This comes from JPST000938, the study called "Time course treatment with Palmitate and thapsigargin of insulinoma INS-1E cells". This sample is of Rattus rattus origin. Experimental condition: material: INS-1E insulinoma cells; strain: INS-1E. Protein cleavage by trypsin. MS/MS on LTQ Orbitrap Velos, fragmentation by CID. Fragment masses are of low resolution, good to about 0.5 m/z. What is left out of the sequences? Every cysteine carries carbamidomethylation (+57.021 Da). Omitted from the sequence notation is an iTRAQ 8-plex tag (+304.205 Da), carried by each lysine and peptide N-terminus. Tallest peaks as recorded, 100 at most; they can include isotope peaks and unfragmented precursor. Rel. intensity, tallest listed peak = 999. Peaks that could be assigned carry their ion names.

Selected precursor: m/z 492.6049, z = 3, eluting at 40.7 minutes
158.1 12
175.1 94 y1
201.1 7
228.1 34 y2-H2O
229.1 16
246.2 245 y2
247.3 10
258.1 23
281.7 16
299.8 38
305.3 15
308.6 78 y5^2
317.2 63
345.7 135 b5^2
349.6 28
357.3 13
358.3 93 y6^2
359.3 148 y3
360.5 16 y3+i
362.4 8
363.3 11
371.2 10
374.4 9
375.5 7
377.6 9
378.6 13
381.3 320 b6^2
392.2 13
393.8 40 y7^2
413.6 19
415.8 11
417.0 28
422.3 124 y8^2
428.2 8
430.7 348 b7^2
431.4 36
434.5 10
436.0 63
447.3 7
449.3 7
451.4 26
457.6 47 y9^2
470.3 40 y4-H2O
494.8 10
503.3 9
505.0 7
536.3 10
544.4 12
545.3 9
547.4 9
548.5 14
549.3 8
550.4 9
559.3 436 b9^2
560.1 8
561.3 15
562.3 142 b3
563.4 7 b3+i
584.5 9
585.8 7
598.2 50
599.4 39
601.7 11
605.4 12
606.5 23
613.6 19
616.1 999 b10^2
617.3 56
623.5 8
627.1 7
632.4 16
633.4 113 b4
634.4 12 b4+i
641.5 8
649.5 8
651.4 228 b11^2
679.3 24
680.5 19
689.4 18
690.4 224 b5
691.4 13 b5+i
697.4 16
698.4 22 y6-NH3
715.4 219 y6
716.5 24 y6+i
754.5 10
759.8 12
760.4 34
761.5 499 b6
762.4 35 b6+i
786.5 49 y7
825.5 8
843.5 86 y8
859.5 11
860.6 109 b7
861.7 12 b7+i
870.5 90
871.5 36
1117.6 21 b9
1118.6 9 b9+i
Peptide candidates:
- GEAAGAVQELAR, 90%
Mods: only the fixed ones
Calculated monoisotopic mass: 1474.8047 Da
Precursor error: -8.0 ppm
Explained intensity: 81%
From protein: ProSAAS (Pcsk1n, Q9QXU9)
Residues: 66-77
Neutral mass: 1474.793 Da
Order not shown by the fragments: G1-A3, Q8-E9